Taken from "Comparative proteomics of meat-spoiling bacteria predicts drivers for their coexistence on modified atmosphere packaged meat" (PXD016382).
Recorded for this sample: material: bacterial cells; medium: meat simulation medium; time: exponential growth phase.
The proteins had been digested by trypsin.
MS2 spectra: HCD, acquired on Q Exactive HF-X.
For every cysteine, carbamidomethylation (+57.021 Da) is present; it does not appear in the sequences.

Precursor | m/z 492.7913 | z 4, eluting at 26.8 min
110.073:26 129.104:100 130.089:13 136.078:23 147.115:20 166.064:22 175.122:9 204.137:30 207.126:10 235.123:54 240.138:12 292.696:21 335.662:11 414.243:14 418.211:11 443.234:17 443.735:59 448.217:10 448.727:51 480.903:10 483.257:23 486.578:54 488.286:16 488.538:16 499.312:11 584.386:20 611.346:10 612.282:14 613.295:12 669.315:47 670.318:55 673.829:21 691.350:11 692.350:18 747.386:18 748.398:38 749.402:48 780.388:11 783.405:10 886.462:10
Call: EKNTEQLKPSTKPAAVVK
Conf.: 60%
Neutral mass: 1967.136 Da
Peak identities: 130.089 = y(1)-NH3; 147.115 = y(1); 240.138 = b(2)-H2O; 292.696 = y(6)²⁺; 488.286 = precursor-H2O⁴⁺; 488.538 = precursor-H2O⁴⁺ iso1; 499.312 = y(10)²⁺; 584.386 = y(6)